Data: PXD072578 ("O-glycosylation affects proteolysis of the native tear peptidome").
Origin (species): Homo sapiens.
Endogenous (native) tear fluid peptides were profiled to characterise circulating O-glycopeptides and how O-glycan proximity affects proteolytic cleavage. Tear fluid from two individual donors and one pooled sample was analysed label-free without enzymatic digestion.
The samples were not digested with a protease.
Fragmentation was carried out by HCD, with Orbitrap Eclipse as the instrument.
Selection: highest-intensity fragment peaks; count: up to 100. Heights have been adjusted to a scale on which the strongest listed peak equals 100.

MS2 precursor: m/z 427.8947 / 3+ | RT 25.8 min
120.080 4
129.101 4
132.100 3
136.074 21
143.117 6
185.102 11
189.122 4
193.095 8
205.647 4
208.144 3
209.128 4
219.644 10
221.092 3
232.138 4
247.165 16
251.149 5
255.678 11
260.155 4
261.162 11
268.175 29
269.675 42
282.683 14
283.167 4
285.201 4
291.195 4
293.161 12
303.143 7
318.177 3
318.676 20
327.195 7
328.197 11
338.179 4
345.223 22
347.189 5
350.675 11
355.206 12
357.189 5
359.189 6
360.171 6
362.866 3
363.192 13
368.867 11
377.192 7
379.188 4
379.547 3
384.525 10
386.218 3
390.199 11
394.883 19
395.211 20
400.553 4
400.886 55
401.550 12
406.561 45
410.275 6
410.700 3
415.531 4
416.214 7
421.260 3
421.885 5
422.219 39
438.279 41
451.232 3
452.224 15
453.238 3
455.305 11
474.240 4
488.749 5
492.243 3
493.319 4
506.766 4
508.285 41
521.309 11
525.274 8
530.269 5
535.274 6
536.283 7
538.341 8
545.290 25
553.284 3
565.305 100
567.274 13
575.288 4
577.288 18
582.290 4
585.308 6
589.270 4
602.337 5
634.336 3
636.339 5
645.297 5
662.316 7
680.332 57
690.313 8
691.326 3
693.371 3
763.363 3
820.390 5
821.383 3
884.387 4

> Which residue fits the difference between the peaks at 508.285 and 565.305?
For a gap of 57.020, the match is glycine (G), with residue mass 57.021.

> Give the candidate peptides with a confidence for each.
KRLGM(+15.99)DGYRGI - firm, 99%

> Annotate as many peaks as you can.
132.100  y1
136.074  imm. Y
189.122  y2
193.095  int GY-CO
219.644  b4-NH3++
221.092  int GY
268.175  b2-NH3
285.201  b2
293.161  b5-NH3++
328.197  y3-NH3
345.223  y3
350.675  b6-NH3++
359.189  b6++
377.192  int GYR
379.188  b7-NH3++
406.561  parent-CH4SO+++
421.885  parent-H2O+++
422.219  parent-NH3+++
438.279  b4-NH3
455.305  b4
508.285  y4
538.341  b5-CH4SO
545.290  y10-CH4SO++
565.305  y5
567.274  b10-NH3++
577.288  y10++
585.308  b5-NH3
602.337  b5
662.316  y6-H2O
680.332  y6
763.363  y7-CH4SO
820.390  y8-CH4SO
884.387  y8

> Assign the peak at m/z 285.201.
That's b2 at m/z 285.201, in other words the first 2 residues (KR), charge 1+.